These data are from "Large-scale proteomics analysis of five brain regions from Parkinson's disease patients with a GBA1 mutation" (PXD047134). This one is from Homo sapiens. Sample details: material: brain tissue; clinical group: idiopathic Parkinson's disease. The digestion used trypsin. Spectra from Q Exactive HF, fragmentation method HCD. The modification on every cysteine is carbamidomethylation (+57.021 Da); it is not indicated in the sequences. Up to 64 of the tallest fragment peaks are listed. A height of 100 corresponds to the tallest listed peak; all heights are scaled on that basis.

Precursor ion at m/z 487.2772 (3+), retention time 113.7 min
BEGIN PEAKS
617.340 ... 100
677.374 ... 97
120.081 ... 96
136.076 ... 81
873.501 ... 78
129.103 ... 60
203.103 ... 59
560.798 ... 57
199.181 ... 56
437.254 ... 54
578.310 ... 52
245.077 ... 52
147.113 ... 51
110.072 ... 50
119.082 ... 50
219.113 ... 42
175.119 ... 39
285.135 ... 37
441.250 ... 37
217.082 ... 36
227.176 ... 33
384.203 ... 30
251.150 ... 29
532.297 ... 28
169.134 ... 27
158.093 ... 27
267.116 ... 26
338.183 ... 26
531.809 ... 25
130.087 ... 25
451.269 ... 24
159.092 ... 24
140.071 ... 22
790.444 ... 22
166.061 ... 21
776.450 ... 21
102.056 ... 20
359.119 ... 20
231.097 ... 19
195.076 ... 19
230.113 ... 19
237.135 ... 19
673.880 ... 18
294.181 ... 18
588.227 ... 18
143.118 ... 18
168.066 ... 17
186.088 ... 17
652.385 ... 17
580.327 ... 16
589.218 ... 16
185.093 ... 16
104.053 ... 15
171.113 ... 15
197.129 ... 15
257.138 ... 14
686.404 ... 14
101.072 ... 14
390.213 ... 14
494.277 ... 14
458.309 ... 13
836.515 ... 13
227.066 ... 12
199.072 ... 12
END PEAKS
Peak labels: y1 +R 175.119, y4 +VAL 458.309, y6 +GH 652.385, y8 +AL 836.515, y10^2 +PE 531.809, y12^2 +HF 673.880, b2 +IH 251.150, y1-NH3 158.093, Imm-E 102.056, Imm-H 110.072, Imm-F 120.081
Suggested sequence: IHFPEALGHVALR 0.99
Mods: none; Elemental formula: C68H106N20O16; Protein: Membrane-associated phosphatidylinositol transfer protein 1 (PITPNM1, O00562); Location: 466-478; Organism: Homo sapiens; Residues whose order the peaks leave open: P4-E5, A6-L7, G8-H9, V10-L12